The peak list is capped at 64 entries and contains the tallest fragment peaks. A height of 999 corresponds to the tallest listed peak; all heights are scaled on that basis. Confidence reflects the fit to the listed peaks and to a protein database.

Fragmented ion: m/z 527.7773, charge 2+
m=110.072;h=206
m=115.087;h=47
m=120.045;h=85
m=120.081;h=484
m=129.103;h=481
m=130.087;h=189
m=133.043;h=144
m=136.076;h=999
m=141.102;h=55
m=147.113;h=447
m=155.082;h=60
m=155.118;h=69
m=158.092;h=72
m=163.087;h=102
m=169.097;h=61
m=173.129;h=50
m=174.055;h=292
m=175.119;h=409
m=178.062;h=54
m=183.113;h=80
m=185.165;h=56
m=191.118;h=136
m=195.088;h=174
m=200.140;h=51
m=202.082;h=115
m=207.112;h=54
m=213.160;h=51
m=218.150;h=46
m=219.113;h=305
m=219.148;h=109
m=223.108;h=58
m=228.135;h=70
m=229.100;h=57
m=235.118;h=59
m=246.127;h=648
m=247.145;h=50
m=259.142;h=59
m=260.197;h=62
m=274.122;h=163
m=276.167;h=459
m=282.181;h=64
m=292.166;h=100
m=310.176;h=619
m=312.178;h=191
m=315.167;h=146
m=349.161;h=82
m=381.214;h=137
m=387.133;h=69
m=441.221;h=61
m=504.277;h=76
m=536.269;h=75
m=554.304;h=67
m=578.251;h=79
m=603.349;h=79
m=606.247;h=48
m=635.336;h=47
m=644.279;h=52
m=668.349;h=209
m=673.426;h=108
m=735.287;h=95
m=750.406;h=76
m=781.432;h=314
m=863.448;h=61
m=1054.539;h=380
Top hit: C(cam)LLNIEHR (near certain, 99%)
Modified residues: carbamidomethylation on C1 | Explained intensity: 24% | Bonds covered: 6 of 7 | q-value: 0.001 | Precursor neutral mass: 1053.540 Da | Residues whose order the peaks leave open: C1-L2
Matched peaks:
m=110.072;h=206 [imm. H]
m=115.087;h=47 [?]
m=120.045;h=85 [?]
m=120.081;h=484 [?]
m=129.103;h=481 [?]
m=130.087;h=189 [?]
m=133.043;h=144 [a1]
m=136.076;h=999 [?]
m=141.102;h=55 [?]
m=147.113;h=447 [?]
m=155.082;h=60 [?]
m=155.118;h=69 [?]
m=158.092;h=72 [y1-NH3]
m=163.087;h=102 [?]
m=169.097;h=61 [?]
m=173.129;h=50 [?]
m=174.055;h=292 [?]
m=175.119;h=409 [y1]
m=178.062;h=54 [?]
m=183.113;h=80 [?]
m=185.165;h=56 [?]
m=191.118;h=136 [?]
m=195.088;h=174 [?]
m=200.140;h=51 [?]
m=202.082;h=115 [?]
m=207.112;h=54 [?]
m=213.160;h=51 [?]
m=218.150;h=46 [?]
m=219.113;h=305 [?]
m=219.148;h=109 [?]
m=223.108;h=58 [?]
m=228.135;h=70 [?]
m=229.100;h=57 [?]
m=235.118;h=59 [?]
m=246.127;h=648 [a2]
m=247.145;h=50 [?]
m=259.142;h=59 [?]
m=260.197;h=62 [?]
m=274.122;h=163 [b2]
m=276.167;h=459 [?]
m=282.181;h=64 [?]
m=292.166;h=100 [?]
m=310.176;h=619 [?]
m=312.178;h=191 [y2]
m=315.167;h=146 [?]
m=349.161;h=82 [?]
m=381.214;h=137 [?]
m=387.133;h=69 [?]
m=441.221;h=61 [y3]
m=504.277;h=76 [?]
m=536.269;h=75 [?]
m=554.304;h=67 [y4]
m=578.251;h=79 [?]
m=603.349;h=79 [?]
m=606.247;h=48 [?]
m=635.336;h=47 [?]
m=644.279;h=52 [?]
m=668.349;h=209 [y5]
m=673.426;h=108 [?]
m=735.287;h=95 [?]
m=750.406;h=76 [?]
m=781.432;h=314 [y6]
m=863.448;h=61 [?]
m=1054.539;h=380 [?]

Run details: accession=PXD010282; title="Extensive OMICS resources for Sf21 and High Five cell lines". The study's record names Spodoptera frugiperda and Trichoplusia ni. The sample: strain: Sf21; material: cells; extract: tryptic peptides, high pH reversed-phase prefractionated; method: MaxQuant Andromeda peak list, HCD FTMS. Cleavage enzyme: trypsin. Charge deconvolution was applied to those fragments whose charge was readable.